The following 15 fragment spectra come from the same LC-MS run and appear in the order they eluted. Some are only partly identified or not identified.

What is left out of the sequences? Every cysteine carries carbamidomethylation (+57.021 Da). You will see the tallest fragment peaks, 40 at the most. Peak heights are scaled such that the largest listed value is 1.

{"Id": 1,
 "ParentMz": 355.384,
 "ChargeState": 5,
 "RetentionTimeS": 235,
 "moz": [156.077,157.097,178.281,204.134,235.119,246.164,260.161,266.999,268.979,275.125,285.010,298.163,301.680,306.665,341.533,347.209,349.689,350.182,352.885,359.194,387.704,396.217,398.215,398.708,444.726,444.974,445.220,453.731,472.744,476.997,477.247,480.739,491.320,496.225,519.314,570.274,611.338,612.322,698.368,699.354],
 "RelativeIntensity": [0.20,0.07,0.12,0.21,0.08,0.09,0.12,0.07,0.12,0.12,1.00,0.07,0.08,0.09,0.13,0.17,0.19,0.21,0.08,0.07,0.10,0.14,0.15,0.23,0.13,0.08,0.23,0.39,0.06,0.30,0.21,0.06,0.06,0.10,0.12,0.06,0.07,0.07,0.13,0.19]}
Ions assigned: y2 +GK 204.134 | y5 +HRN(deam) 612.322 | y5(2+) 306.665 | y6 +S 699.354 | y6(2+) 350.182 | y7(2+) +P 398.708 | b4 519.314 | b4(2+) 260.161 | b7(2+) +TNG 396.217 | b8(2+) +D 453.731 | b5-H2O(2+) 301.680 | b6-NH3(2+) 359.194 | b7-NH3(2+) 387.704 | b8-H2O(2+) 444.726 | b8-NH3(2+) 445.220 | b9-NH3(2+) 480.739 | a4 491.320 | SHRN(deam) internal 496.225
Likeliest peptide: RKPHTNGDAPSHRN(deam)GK [40%] or something else [60%]

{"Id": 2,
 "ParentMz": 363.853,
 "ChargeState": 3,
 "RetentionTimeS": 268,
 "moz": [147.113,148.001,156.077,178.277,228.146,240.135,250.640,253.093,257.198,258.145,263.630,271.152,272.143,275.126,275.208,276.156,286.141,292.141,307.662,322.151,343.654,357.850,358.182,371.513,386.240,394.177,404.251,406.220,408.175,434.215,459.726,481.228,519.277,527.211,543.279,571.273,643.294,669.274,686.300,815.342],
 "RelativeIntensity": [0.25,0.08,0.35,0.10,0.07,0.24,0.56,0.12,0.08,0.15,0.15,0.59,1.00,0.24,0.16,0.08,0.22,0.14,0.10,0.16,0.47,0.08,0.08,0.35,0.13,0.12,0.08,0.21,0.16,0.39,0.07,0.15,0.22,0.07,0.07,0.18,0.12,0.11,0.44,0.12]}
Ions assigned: y1 +K 147.113 | y2 +K 275.208 | y3 +E 404.251 | y4 +D 519.277 | b2 +(carb)-AR 271.152 | b3 +Y 434.215 | b4 +H 571.273 | b4(2+) 286.141 | b5 +D 686.300 | b5(2+) 343.654 | b6 +E 815.342 | b6(2+) 408.175 | y2-H2O 257.198 | y3-H2O 386.240 | b5-NH3 669.274 | a3 406.220 | a4 543.279 | parent-H2O(3+) 357.850 | EK-H2O internal 240.135 | HD internal 253.093 | EK internal 258.145 | parent-H2O(3+) M+1 358.182
Likeliest peptide: (carb)-ARYHDEKK [90%]

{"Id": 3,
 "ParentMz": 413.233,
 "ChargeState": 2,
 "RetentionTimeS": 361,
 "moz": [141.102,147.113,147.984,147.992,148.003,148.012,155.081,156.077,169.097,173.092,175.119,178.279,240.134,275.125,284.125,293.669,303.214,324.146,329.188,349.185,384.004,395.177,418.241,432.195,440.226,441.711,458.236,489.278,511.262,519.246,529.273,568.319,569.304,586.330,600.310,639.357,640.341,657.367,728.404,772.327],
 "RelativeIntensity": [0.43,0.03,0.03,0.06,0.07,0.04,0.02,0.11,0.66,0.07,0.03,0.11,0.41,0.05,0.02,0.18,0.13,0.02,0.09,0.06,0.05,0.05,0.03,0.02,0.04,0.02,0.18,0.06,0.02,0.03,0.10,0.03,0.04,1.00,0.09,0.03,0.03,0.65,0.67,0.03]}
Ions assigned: y1 +K 147.113 | y2 +R 303.214 | y3 +D 418.241 | y4 +A 489.278 | y5 +P 586.330 | y5(2+) 293.669 | y6 +A 657.367 | y6(2+) 329.188 | y7 +A 728.404 | b2 +PA 169.097 | b3 +A 240.134 | y5-H2O 568.319 | y5-NH3 569.304 | y6-H2O 639.357 | y6-NH3 640.341 | a2 141.102 | PAD internal 284.125 | PADR internal 440.226
Likeliest peptide: PAAPADRK [99%]

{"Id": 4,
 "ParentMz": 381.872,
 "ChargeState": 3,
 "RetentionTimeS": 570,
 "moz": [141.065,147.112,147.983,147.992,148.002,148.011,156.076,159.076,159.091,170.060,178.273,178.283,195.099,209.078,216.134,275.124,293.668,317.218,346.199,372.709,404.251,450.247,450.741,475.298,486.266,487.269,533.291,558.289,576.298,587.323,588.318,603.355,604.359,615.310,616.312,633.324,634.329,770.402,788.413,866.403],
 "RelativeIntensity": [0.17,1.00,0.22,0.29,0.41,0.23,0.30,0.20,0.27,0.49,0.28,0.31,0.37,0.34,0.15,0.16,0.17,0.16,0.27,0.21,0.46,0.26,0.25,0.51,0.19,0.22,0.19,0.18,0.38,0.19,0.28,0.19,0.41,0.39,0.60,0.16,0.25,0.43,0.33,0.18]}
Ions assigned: y1 +K 147.112 | y3 +GL 317.218 | y4 +S 404.251 | y5 +E 533.291 | y8 +PGT 788.413 | b2 +GT 159.076 | y8-H2O 770.402 | y9-NH3(2+) 450.247 | b2-H2O 141.065 | b10-H2O 866.403
Likeliest peptide: GTS(-h2o)KPGTESGLK [60%] or GT(-h2o)SKPGTESGLK [15%] or GTSKPGT(-h2o)ESGLK [10%] or something else [15%]

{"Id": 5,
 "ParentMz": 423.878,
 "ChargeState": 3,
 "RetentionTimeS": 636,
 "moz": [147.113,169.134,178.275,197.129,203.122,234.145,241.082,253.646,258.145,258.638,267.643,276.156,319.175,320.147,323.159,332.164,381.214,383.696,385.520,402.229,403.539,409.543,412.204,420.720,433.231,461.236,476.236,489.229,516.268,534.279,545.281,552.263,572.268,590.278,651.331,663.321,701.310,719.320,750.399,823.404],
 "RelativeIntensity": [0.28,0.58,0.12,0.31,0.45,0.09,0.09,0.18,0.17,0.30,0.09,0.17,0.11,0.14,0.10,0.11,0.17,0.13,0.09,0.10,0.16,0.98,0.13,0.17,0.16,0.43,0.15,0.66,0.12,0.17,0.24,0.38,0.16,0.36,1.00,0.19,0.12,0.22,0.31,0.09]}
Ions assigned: y1 +K 147.113 | y2 +E 276.156 | y4 +GQ 461.236 | y5 +E 590.278 | y6 +E 719.320 | y9(2+) +RLT 545.281 | y2-H2O 258.145 | y5-H2O 572.268 | y6-H2O 701.310 | b2-NH3 320.147 | b3-NH3 433.231 | b4-NH3 534.279 | b4-NH3(2+) 267.643 | b5-NH3 663.321 | b5-NH3(2+) 332.164 | b8-NH3(2+) 489.229
Likeliest peptide: (carb)-HRLTEEGQEK [80%] or something else [20%]

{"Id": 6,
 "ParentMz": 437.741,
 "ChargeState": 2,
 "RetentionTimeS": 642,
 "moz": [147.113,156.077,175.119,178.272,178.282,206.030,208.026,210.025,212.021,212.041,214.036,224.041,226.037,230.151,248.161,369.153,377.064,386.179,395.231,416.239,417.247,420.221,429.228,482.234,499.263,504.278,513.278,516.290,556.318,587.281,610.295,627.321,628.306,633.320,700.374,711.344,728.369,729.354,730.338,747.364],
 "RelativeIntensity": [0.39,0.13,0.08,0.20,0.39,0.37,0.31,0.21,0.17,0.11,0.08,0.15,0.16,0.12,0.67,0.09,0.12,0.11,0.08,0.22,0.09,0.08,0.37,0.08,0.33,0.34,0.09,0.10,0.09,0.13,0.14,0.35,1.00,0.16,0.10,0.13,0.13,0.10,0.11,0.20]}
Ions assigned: y1 +K 147.113 | y2 +T 248.161 | b3 +(carb)-RGE 386.179 | b4 +L 499.263 | b5 +Q 627.321 | b6 +T 728.369 | y2-H2O 230.151 | b3-NH3 369.153 | b4-NH3 482.234 | b5-NH3 610.295 | b6-NH3 711.344 | a6 700.374 | parent-NH3(2+) 429.228
Likeliest peptide: (carb)-RGELQTK [85%] or something else [15%]

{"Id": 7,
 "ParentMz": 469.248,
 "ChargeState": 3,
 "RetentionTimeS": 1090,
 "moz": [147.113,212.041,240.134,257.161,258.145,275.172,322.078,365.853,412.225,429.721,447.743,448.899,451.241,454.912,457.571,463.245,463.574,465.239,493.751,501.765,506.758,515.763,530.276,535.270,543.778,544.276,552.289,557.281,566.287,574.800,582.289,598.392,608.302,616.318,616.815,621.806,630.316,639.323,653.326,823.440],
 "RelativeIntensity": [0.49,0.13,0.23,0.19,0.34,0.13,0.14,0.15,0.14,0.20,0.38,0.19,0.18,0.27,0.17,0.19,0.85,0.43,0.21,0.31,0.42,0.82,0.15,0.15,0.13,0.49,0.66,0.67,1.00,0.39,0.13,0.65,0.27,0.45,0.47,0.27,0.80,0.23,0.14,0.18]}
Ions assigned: y1 +K 147.113 | y2 +Q 275.172 | b7(2+) 429.721 | b8(2+) +A 465.239 | b9(2+) +T 515.763 | b10(2+) +T 566.287 | b11(2+) +Q 630.316 | y2-H2O 257.161 | y2-NH3 258.145 | b4-NH3 582.289 | b5-NH3 653.326 | b9-H2O(2+) 506.758 | b10-H2O(2+) 557.281 | b11-NH3(2+) 621.806 | parent-H2O(3+) 463.245 | parent-NH3(3+) 463.574
Likeliest peptide: (carb)-RRWGASTATTQK [30%] or something else [70%]

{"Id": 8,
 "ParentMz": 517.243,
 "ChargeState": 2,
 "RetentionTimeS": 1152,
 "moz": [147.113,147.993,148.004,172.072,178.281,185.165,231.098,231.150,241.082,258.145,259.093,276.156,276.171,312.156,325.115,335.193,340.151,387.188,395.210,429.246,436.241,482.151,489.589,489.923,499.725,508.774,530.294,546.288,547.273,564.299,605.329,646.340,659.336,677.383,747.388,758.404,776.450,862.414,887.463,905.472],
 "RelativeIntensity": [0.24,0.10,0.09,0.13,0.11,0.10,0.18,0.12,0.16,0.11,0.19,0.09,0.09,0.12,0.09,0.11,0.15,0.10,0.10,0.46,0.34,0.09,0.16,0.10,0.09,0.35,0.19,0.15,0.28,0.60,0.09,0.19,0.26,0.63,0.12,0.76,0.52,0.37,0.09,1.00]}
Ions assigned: y1 +K 147.113 | y2 +E 276.156 | y5 +ELQ 646.340 | y6 +T 747.388 | y7 +D 862.414 | b1 +(carb)-Q 172.072 | y2-H2O 258.145 | y3-NH3 387.188
Likeliest peptide: (carb)-QDTELQEK [35%] or something else [65%]

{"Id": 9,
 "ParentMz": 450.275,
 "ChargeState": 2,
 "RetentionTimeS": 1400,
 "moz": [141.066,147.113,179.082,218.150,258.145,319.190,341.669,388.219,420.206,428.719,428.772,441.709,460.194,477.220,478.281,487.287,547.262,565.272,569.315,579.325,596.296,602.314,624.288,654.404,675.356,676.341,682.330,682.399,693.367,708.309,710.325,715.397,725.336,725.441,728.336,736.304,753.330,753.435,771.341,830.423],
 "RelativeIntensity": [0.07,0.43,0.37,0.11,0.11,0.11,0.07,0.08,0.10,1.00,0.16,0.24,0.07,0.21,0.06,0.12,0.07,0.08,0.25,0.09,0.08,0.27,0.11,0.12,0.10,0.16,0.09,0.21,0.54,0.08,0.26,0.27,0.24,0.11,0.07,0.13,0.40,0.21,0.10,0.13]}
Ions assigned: y1 +K 147.113 | y2 +A 218.150 | b7 569.315 | b8 +I 682.399 | b9 +A 753.435 | a8 654.404 | a9 725.441
Likeliest peptide: RGVGAGAIAK [45%] or (carb)-IRQQLAK [5%] or something else [50%]

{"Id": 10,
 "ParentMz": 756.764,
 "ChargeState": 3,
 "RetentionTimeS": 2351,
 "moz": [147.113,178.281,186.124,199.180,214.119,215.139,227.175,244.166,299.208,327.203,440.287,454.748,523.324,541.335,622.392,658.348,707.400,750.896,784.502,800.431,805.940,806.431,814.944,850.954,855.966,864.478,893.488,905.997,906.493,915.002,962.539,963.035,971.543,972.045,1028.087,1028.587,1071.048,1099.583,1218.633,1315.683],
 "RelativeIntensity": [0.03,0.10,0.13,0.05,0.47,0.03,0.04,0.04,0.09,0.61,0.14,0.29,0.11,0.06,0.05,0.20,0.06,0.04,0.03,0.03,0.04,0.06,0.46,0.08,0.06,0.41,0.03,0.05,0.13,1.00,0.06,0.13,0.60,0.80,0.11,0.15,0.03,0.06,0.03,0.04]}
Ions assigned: y1 +K 147.113 | y7 784.502 | y13(2+) 707.400 | y15(2+) +NT 814.944 | y16(2+) +V 864.478 | y17(2+) +T 915.002 | y18(2+) +L 971.543 | y19(2+) +L 1028.087 | b2 +(carb)-GL 214.119 | b3 +L 327.203 | b4 +L 440.287 | b5 +T 541.335 | y15-H2O(2+) 805.940 | y15-NH3(2+) 806.431 | y16-NH3(2+) 855.966 | y17-H2O(2+) 905.997 | y17-NH3(2+) 906.493 | y18-H2O(2+) 962.539 | y18-NH3(2+) 963.035 | b5-H2O 523.324 | b6-H2O 622.392 | a2 186.124 | a3 299.208 | LL-CO internal 199.180 | LT internal 215.139 | LL internal 227.175 | y18(2+) M+1 972.045 | y19(2+) M+1 1028.587
Likeliest peptide: (carb)-GLLLTVNTSSQNGRPGRTLIK [40%] or something else [60%]

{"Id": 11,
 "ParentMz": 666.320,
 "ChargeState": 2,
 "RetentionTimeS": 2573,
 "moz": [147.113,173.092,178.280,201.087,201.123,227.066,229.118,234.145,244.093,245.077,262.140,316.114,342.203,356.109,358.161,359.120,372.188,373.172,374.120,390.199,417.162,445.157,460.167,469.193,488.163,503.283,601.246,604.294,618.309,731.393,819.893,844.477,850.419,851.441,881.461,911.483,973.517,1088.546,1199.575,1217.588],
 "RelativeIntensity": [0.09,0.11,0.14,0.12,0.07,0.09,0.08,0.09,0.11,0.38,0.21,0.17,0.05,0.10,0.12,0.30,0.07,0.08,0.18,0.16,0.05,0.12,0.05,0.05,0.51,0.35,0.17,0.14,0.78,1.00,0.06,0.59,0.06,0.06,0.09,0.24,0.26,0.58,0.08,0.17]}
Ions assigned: y1 +K 147.113 | y2 +D 262.140 | y3 +Q 390.199 | y4 +L 503.283 | y5 +D 618.309 | y6 +L 731.393 | y7 +L 844.477 | y8 +E 973.517 | y9 +D 1088.546 | y10 +E 1217.588 | b2 +(carb)-AE 244.093 | b3 +D 359.120 | b4 +E 488.163 | b5 +L 601.246 | y3-H2O 372.188 | y3-NH3 373.172 | y10-H2O 1199.575 | a4 460.167 | LD-CO internal 201.123 | ED-H2O internal 227.066 | LD internal 229.118 | ED internal 245.077 | LLD internal 342.203 | EDE-H2O internal 356.109 | DEL internal 358.161 | EDE internal 374.120
Likeliest peptide: (carb)-AEDELLDLQDK [90%]

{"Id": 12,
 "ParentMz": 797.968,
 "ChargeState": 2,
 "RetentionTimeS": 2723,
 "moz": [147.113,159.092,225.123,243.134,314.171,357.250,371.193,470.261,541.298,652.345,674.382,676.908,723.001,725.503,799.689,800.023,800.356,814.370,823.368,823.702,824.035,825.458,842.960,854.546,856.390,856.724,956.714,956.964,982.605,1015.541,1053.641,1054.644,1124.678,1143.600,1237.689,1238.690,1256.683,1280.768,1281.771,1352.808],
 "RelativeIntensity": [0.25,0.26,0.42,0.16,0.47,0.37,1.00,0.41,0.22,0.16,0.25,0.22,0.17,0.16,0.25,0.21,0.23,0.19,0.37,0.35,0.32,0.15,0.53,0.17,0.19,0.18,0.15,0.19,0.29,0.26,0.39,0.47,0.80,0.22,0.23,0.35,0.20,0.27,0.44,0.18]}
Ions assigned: y1 +K 147.113 | y3 +PL 357.250 | y6 +IRV 725.503 | y7 +E 854.546 | y8 +Q 982.605 | y9 +A 1053.641 | y10 +A 1124.678 | y12 +GV 1280.768 | b12 1238.690 | QEI internal 371.193 | y9 M+1 1054.644
Likeliest peptide: (carb)-SIAGVAAQEIRVPLK [65%] or something else [35%]

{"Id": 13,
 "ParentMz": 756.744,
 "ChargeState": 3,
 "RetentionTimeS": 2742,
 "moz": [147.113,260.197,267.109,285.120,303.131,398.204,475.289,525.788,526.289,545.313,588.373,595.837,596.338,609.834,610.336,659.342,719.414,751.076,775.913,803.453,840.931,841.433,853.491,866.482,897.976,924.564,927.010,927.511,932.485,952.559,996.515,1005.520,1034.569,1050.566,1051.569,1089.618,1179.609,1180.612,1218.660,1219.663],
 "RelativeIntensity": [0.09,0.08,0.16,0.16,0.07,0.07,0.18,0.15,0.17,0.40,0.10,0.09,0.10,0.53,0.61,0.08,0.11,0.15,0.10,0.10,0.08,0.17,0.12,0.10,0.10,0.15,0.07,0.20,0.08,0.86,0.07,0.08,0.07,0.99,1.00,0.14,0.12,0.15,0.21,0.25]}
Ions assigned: y1 +K 147.113 | y2 +L 260.197 | y4 +SQ 475.289 | y5 +I 588.373 | y6 +M 719.414 | y7 +F 866.482 | y9 +PS 1050.566 | y9(2+) 525.788 | y10 +E 1179.609 | y16(2+) 927.010 | b3 +(carb)-GTT 303.131 | b8 853.491 | b9 +V 952.559 | b10 +H 1089.618 | b10(2+) 545.313 | b11 +E 1218.660 | b11(2+) 609.834 | b15(2+) 840.931 | b3-H2O 285.120 | b4-H2O 398.204 | b17-NH3(2+) 932.485 | b18-NH3(2+) 996.515 | a9 924.564 | parent-NH3(3+) 751.076 | HE internal 267.109 | y9(2+) M+1 526.289 | b11(2+) M+1 610.336 | y9 M+1 1051.569 | y10 M+1 1180.612 | b11 M+1 1219.663
Likeliest peptide: (carb)-GTTLPRIAVHEPSFMISQLK [75%] or something else [25%]

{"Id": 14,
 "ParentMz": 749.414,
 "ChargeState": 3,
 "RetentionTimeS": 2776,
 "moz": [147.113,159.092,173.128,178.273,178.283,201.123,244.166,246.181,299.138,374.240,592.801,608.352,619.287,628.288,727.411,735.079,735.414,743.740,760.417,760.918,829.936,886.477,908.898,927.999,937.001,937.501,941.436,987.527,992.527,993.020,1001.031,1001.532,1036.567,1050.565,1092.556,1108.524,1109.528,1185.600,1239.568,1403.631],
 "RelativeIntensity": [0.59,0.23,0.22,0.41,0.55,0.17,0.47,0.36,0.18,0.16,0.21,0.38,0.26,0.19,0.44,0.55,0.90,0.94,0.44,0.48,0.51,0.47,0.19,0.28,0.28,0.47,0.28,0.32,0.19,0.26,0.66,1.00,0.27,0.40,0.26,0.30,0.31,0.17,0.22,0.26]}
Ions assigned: nothing assigned
Likeliest peptide: unassigned

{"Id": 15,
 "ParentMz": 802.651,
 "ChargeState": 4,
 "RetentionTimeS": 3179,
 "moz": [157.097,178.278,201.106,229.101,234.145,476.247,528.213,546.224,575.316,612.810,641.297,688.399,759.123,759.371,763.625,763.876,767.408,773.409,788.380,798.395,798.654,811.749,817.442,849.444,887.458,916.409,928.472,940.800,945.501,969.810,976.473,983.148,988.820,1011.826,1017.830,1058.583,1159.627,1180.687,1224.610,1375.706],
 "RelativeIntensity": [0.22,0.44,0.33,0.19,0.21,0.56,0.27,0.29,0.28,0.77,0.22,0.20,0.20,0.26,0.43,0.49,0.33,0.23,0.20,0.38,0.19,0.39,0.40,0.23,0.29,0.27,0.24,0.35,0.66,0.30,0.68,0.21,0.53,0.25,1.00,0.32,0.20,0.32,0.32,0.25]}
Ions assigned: nothing assigned
Likeliest peptide: not identified

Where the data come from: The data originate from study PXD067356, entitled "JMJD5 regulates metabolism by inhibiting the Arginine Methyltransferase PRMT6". Organisms in this study: Homo sapiens and Mus musculus. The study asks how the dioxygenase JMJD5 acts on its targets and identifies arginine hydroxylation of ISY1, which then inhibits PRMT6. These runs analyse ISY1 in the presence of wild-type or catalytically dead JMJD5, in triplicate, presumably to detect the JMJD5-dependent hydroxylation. Conditions of this sample: genotype: JMJD5 wild type. Proteins were subjected to digestion with trypsin. Mass spectrometer Orbitrap Fusion Lumos, fragmentation HCD.